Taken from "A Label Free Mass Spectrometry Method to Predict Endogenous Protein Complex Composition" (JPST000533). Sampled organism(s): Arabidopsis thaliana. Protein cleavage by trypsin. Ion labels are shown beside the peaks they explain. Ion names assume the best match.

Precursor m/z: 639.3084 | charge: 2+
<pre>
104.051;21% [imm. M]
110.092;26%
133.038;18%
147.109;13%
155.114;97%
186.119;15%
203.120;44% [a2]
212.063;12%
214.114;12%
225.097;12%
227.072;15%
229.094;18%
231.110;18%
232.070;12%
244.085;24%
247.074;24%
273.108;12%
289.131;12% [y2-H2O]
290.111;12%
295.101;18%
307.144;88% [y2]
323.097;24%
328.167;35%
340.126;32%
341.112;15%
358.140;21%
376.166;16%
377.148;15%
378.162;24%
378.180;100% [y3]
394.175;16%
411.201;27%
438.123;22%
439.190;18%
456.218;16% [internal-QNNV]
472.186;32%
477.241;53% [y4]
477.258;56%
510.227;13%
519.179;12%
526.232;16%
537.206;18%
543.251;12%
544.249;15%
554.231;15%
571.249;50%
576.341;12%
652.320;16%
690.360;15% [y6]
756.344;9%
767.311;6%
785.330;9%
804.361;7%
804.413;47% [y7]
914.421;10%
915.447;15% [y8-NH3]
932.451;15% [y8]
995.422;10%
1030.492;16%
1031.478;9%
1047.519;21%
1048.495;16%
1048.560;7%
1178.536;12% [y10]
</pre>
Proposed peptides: {"VMDQNNVVAC(+57.02)K": "near certain, 99%"}
Mods: carbamidomethylation on C10; Error: +9.3 ppm; Cleavages seen: 7 of 10; Neutral mass: 1276.602 Da; Residues whose order the peaks leave open: M2-D3, N6-V7, C10-K11